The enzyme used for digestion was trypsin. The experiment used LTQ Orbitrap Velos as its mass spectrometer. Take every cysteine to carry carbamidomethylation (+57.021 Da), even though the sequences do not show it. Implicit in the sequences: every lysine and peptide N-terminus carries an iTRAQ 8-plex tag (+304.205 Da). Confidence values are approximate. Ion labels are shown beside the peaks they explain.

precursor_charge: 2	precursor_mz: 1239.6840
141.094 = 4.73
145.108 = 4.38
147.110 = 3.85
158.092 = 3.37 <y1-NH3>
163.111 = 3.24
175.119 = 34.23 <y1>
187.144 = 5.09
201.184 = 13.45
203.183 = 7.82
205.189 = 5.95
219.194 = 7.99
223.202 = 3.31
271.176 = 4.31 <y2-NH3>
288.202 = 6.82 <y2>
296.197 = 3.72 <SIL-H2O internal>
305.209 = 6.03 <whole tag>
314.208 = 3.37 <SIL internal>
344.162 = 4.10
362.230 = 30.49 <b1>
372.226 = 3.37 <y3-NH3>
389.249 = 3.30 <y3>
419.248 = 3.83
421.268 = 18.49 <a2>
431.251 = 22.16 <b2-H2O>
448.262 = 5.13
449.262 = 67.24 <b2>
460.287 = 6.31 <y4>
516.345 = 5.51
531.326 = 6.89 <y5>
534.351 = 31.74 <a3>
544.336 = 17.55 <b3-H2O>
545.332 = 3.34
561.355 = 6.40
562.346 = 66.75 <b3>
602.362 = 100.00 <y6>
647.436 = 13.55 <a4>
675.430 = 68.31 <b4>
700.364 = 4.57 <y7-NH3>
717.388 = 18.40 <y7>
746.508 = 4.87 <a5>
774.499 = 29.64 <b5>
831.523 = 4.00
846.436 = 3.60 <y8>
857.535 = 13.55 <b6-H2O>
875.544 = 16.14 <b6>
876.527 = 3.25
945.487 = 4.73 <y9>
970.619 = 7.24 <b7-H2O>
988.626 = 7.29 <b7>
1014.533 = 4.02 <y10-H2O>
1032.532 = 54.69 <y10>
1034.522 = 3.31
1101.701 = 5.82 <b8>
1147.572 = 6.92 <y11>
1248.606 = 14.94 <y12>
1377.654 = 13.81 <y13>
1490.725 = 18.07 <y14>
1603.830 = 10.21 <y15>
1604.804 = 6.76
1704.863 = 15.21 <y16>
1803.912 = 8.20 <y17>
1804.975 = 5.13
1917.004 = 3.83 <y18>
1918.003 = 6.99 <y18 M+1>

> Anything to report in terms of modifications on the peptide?
Nope.

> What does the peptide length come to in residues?
The peptide has 21 residues.

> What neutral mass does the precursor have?
The calculation (m/z − 1.00728) × 2 returns 2477.353 Da.

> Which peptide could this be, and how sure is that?
GSILVTLLETDSVEDAAATIR, 99%

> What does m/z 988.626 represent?
What appears at m/z 988.626 is b7, namely the first 7 residues (GSILVTL), charge 1+.

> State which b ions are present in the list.
b1, b2, b3, b4, b5, b6, b7 and b8.

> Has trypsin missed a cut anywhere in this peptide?
None present.